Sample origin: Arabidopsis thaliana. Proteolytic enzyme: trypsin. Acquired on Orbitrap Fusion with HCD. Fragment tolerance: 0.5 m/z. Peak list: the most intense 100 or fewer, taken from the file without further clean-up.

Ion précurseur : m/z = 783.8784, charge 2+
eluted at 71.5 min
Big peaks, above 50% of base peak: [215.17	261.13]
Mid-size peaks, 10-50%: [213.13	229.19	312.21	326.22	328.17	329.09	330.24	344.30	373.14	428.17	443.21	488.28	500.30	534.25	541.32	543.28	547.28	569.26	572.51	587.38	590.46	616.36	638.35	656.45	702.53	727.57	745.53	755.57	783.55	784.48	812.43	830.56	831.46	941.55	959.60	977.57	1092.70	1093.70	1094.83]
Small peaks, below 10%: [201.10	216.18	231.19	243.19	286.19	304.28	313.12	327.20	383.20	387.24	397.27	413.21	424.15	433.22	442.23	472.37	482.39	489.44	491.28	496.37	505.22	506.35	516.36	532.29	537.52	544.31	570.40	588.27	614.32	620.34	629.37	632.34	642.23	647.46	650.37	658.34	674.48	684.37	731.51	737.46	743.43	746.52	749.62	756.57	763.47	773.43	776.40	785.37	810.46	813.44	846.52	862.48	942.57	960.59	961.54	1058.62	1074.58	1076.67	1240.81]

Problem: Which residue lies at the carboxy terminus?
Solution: Glutamate, symbol E.

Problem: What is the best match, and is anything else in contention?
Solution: DVLDGSSVGFVETLE
Confidence: almost certain

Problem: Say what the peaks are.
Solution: 215.17 b2, 243.19 y2-H2O, 261.13 y2, 328.17 b3, 443.21 b4, 491.28 y4, 500.30 b5, 569.26 b6-H2O, 587.38 b6, 590.46 y5, 737.46 y6, 773.43 b8, 776.40 y7-H2O, 812.43 b9-H2O, 830.56 b9, 831.46 b9 isotope, 977.57 b10, 1058.62 b11-H2O, 1076.67 b11